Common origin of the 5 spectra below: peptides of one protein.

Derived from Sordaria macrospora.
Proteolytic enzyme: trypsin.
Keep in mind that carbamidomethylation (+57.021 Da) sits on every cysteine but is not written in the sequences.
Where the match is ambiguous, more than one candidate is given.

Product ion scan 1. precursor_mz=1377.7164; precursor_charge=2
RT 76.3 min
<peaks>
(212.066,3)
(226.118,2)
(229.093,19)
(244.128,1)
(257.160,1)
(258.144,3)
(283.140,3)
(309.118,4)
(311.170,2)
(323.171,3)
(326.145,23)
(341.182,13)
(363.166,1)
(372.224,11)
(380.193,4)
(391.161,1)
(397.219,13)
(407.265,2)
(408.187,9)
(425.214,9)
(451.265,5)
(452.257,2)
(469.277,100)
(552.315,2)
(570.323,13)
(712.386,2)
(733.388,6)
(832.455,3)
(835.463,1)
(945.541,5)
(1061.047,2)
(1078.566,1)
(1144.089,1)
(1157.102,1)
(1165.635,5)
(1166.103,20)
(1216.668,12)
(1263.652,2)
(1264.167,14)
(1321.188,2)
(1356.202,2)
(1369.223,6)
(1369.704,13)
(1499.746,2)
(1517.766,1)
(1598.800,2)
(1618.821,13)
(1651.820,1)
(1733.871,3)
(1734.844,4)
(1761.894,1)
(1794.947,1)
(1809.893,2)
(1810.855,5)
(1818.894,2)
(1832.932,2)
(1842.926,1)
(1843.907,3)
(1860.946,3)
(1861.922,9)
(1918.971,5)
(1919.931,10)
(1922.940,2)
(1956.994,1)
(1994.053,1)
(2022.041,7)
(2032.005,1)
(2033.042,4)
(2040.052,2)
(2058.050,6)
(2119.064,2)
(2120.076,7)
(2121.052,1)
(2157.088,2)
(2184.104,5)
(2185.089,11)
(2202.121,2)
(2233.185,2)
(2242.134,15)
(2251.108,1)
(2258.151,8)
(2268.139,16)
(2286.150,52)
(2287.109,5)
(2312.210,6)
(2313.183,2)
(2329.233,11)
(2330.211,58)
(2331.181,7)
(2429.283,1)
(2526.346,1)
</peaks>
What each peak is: 372.224 is y3 +PQK, 469.277 is y4 +P, 570.323 is y5 +T, 733.388 is y6 +Y, 832.455 is y7 +V, 945.541 is y8 +I, 1216.668 is y10 +RD, 1517.766 is y12 +WD, 1618.821 is y13 +T, 1733.871 is y14 +D, 1832.932 is y15 +V, 1919.931 is y16 +S, 2033.042 is y17 +I, 2120.076 is y18 +S, 2233.185 is y19 +I, 2330.211 is y20 +P, 2429.283 is y21 +V, 2526.346 is y22 +P, 1263.652 is y22^2, 229.093 is b2 +NN, 326.145 is b3 +P, 425.214 is b4 +V, 835.463 is b8, 1809.893 is b16, 1922.940 is b17 +I, 2022.041 is b18 +V, 2185.089 is b19 +Y, 2286.150 is b20 +T, 257.160 is y2-18, 258.144 is y2-17, 451.265 is y4-18, 452.257 is y4-17, 552.315 is y5-18, 1499.746 is y12-18, 2312.210 is y20-18, 2313.183 is y20-17, 1157.102 is y20-17^2, 212.066 is b2-17, 309.118 is b3-17, 408.187 is b4-17, 2268.139 is b20-18, 397.219 is a4, 2157.088 is a19, 2258.151 is a20, 226.118 is int PQ, 311.170 is int NPV, 323.171 is int PPQ, 407.265 is int PVPI
Peptide: NNPVPISISVDTWDRDIVYTPPQK
Conf.: strong

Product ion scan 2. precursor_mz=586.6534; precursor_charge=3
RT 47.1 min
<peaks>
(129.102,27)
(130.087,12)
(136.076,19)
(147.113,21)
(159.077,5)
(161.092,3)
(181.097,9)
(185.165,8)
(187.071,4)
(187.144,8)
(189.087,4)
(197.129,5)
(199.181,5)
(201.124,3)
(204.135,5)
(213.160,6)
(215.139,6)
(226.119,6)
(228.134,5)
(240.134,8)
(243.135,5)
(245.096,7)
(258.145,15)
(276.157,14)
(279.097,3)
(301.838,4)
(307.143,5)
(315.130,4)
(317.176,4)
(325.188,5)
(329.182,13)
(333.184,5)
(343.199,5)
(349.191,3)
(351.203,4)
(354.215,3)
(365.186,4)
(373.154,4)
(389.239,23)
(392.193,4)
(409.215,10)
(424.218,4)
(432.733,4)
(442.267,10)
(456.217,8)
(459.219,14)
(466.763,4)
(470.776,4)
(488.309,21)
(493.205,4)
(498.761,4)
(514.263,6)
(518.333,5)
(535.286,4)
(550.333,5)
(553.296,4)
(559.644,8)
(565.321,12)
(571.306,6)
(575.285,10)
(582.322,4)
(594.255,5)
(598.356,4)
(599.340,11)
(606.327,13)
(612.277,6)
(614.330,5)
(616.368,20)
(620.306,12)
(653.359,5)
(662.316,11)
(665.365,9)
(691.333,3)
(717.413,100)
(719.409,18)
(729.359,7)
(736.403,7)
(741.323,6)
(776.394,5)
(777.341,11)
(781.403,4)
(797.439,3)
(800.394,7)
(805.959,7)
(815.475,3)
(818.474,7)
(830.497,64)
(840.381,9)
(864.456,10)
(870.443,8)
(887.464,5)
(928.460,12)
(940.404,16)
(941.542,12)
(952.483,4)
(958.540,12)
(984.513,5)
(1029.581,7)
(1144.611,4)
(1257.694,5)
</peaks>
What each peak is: 147.113 is y1 +K, 276.157 is y2 +E, 389.239 is y3 +L, 488.309 is y4 +V, 616.368 is y5 +Q, 717.413 is y6 +T, 830.497 is y7 +L, 958.540 is y8 +Q, 1029.581 is y9 +A, 1144.611 is y10 +D, 1257.694 is y11 +L, 805.959 is y14^2 +PQK, 245.096 is b2 +M[Oxidation]P, 373.154 is b3 +Q, 614.330 is b5 +KL, 729.359 is b6 +D, 365.186 is b6^2, 800.394 is b7 +A, 928.460 is b8 +Q, 129.102 is y1-18, 130.087 is y1-17, 258.145 is y2-18, 598.356 is y5-18, 599.340 is y5-17, 941.542 is y8-17, 470.776 is y8-18^2, 797.439 is y14-17^2, 181.097 is b2-64, 550.333 is b5-64, 665.365 is b6-64, 736.403 is b7-64, 392.193 is b7-17^2, 864.456 is b8-64, 456.217 is b8-17^2, 565.321 is p-64^3, 159.077 is int DA-28, 185.165 is int VL-28, 187.071 is int DA, 187.144 is int LT-28, 197.129 is int LT-18, 213.160 is int VL, 215.139 is int LT, 226.119 is int PQ, 228.134 is int QV, 243.135 is int LE, 315.130 is int DAQ, 325.188 is int QLT-18, 329.182 is int TQV, 343.199 is int QLT, 354.215 is int PQK, 442.267 is int LTQV, 582.322 is int PQKLD, 653.359 is int PQKLDA
Peptide: M[Oxidation]PQKLDAQLTQVLEK
Conf.: very strong

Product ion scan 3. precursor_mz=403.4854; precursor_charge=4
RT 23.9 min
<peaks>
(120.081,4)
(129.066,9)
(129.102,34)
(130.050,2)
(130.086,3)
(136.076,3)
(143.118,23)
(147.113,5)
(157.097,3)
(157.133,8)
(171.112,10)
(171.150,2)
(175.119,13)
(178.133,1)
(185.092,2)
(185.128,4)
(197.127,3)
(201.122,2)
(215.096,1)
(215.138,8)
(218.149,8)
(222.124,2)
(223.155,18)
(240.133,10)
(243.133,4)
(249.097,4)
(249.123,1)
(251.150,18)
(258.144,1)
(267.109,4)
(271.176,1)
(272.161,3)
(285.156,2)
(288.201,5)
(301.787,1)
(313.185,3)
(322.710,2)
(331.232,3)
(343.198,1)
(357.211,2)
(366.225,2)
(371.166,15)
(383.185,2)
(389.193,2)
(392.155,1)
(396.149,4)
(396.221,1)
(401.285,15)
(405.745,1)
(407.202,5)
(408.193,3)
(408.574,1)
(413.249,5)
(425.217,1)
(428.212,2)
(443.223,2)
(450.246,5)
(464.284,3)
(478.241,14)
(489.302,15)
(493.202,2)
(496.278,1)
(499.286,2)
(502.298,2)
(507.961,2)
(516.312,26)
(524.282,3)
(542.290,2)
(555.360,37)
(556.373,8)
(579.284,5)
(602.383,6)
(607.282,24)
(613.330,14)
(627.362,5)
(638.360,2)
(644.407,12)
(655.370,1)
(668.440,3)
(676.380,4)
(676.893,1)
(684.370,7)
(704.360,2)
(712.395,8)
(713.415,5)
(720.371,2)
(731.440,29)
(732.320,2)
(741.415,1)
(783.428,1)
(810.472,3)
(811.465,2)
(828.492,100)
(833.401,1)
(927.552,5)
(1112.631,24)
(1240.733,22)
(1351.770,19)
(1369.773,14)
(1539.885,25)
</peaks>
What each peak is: 175.119 is y1 +R, 288.201 is y2 +L, 401.285 is y3 +I, 516.312 is y4 +D, 644.407 is y5 +K, 322.710 is y5^2, 731.440 is y6 +S, 366.225 is y6^2, 828.492 is y7 +P, 927.552 is y8 +V, 464.284 is y8^2, 1112.631 is y10 +GQ, 1240.733 is y11 +K, 1369.773 is y12 +E, 343.198 is y12^4, 1539.885 is y14 +GL, 129.066 is b2 +AG, 499.286 is b5 +LEK, 684.370 is b7 +GQ, 783.428 is b8 +V, 271.176 is y2-17, 810.472 is y7-18, 811.465 is y7-17, 405.745 is y7-18^2, 1351.770 is y12-18, 676.380 is y12-18^2, 143.118 is int GL-28, 157.097 is int PS-28, 171.112 is int GL, 185.092 is int PS, 197.127 is int VP, 215.138 is int LE-28, 240.133 is int EK-18, 243.133 is int LE, 258.144 is int EK, 285.156 is int GQV, 313.185 is int PSK, 357.211 is int KDI, 413.249 is int KGQV, 428.212 is int PSKD, 443.223 is int EKGQ
Peptide: AGLEKGQVPSKDILR
Conf.: very strong

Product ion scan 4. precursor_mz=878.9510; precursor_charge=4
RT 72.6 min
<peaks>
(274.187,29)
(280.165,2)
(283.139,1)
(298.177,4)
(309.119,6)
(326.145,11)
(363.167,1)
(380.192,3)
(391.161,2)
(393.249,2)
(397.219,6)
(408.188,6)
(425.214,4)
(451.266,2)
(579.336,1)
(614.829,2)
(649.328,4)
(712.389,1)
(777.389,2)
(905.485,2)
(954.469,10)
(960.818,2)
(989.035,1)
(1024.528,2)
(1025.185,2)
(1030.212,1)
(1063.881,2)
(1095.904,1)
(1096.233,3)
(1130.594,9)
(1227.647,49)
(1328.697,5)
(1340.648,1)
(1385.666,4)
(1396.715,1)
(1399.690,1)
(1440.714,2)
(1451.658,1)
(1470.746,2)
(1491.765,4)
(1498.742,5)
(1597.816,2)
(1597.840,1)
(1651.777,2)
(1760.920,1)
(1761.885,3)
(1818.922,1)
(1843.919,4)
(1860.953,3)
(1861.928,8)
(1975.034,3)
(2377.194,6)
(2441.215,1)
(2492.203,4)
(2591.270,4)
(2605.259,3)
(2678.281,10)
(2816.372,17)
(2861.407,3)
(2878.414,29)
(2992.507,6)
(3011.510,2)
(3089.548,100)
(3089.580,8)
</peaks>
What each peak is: 274.187 is y2 +VR, 649.328 is y5 +PYD, 777.389 is y6 +Q, 905.485 is y7 +K, 1130.594 is y9 +PQ, 1227.647 is y10 +P, 1328.697 is y11 +T, 1491.765 is y12 +Y, 1818.922 is y15 +DIV, 1975.034 is y16 +R, 2377.194 is y19 +TWD, 2492.203 is y20 +D, 2591.270 is y21 +V, 2678.281 is y22 +S, 2878.414 is y24 +SI, 326.145 is b3 +NNP, 425.214 is b4 +V, 380.192 is y6-18^2, 2861.407 is y24-17, 309.119 is b3-17, 408.188 is b4-17, 397.219 is a4, 280.165 is int PIS-18, 298.177 is int PIS, 451.266 is int PPQK
Peptide: NNPVPISISVDTWDRDIVYTPPQKQPYDVR
Conf.: very strong

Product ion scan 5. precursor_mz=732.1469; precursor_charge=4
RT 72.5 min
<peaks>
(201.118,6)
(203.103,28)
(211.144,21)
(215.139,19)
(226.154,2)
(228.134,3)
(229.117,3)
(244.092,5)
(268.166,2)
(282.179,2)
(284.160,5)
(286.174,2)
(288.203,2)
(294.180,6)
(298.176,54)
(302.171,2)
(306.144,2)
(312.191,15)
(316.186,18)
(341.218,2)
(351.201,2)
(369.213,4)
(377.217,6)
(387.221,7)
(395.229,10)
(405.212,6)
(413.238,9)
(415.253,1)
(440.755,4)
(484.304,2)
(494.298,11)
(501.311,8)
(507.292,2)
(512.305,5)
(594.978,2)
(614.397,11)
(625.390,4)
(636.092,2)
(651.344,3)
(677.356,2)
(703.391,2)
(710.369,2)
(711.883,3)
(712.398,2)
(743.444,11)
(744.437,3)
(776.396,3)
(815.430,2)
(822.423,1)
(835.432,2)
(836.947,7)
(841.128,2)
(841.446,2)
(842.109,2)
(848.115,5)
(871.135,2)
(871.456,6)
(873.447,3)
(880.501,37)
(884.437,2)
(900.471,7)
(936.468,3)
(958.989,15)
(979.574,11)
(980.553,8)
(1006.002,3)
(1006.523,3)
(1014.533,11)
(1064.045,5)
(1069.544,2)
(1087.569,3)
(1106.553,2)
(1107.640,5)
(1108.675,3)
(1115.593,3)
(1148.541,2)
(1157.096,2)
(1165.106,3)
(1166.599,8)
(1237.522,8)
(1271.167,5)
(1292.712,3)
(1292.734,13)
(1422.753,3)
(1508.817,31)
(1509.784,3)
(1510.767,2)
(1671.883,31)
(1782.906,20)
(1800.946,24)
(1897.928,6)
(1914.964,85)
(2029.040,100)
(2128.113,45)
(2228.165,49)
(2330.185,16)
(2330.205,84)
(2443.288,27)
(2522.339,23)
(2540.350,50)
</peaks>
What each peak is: 288.203 is y2 +IR, 501.311 is y4 +NV, 614.397 is y5 +L, 743.444 is y6 +E, 880.501 is y7 +H, 440.755 is y7^2, 979.574 is y8 +V, 1292.734 is y11 +GQK, 1508.817 is y13 +SE, 1671.883 is y14 +Y, 900.471 is y15^2 +Q, 1914.964 is y16 +D, 1014.533 is y17^2 +I, 1064.045 is y18^2 +V, 2228.165 is y19 +T, 1165.106 is y20^2 +T, 203.103 is b2 +TT, 316.186 is b3 +L, 387.221 is b4 +A, 1782.906 is y15-17, 1897.928 is y16-17, 1006.002 is y17-17^2, 2522.339 is y22-17, 298.176 is b3-18, 369.213 is b4-18, 2029.040 is b19-17, 211.144 is int PL, 215.139 is int TL, 228.134 is int LN, 229.117 is int ID, 244.092 is int DQ, 268.166 is int TLA-18, 282.179 is int LAP, 284.160 is int TTV-18, 286.174 is int TLA, 294.180 is int PLT-18, 302.171 is int TTV, 312.191 is int PLT, 413.238 is int PLTT, 415.253 is int LTTV, 512.305 is int PLTTV, 625.390 is int PLTTVI
Peptide: TTLAPLTTVIDQYSEGQKVHELNVIR
Conf.: very strong

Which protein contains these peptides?
Biotin carboxylase (SMACR_09567, A0A8S8ZG96).